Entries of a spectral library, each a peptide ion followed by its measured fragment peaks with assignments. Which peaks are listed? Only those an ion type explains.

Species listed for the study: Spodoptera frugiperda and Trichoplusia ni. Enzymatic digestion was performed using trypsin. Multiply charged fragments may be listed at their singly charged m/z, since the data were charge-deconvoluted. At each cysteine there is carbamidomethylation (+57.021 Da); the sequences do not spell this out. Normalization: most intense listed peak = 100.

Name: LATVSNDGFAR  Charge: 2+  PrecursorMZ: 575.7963
<peaks>
766.35:100 y7
450.25:51 y4
173.13:44 TV-CO internal
966.46:35 y9
185.13:34 b2
157.13:34 a2
865.42:28 y8
268.17:26 b3-H2O
679.32:17 y6
286.18:17 b3
175.12:16 y1
1037.50:12 y10
565.27:11 y5
201.12:10 TV internal
1019.49:9 y10-H2O
749.32:7 y7-NH3
183.11:6 TV-H2O internal
173.09:6 AT internal
</peaks>
Est. probability: 99%

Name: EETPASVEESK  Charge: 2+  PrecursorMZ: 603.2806
<peaks>
846.42:100 y8
678.33:41 y6
259.09:36 b2
749.37:33 y7
231.10:31 a2
234.14:27 y2
241.08:26 b2-H2O
492.23:19 y4
141.10:15 PA-CO internal
169.10:15 PA internal
129.10:14 y1-H2O
342.13:14 b3-H2O
828.41:12 y8-H2O
591.30:11 y5
345.18:10 y3-H2O
147.11:10 y1
947.47:10 y9
363.19:10 y3
256.13:10 PAS internal
474.22:9 y4-H2O
613.28:7 PASVEE internal
238.12:6 PAS-H2O internal
484.24:6 PASVE internal
130.09:6 y1-NH3
199.11:5 TP internal
216.13:5 y2-H2O
465.23:5 y9-H2O²⁺
171.11:5 TP-CO internal
660.32:5 y6-H2O
355.20:4 PASV internal
187.11:4 SV internal
</peaks>
Est. probability: 99%

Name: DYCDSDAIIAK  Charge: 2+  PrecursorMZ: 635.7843
<peaks>
251.10:100 a2
133.04:32 imm C(cam)
136.08:27 imm Y
147.11:24 y1
218.15:23 y2
129.10:21 y1-H2O
331.23:20 y3
389.13:16 DSDA internal
832.44:11 y8
992.47:10 y9
130.09:9 y1-NH3
279.10:8 b2
274.10:7 SDA internal
387.19:7 SDAI internal
515.35:6 y5
444.32:5 y4
</peaks>
Est. probability: 99%

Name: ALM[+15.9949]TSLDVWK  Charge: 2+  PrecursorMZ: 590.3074
<peaks>
157.13:100 a2
129.10:65 y1-H2O
147.11:58 y1
333.19:51 y2
185.13:38 b2
130.09:38 y1-NH3
848.45:28 y7
747.40:25 y6
159.09:24 imm W
931.49:20 y8-CH4SO
432.26:17 y3
547.29:16 y4
</peaks>
Est. probability: 99%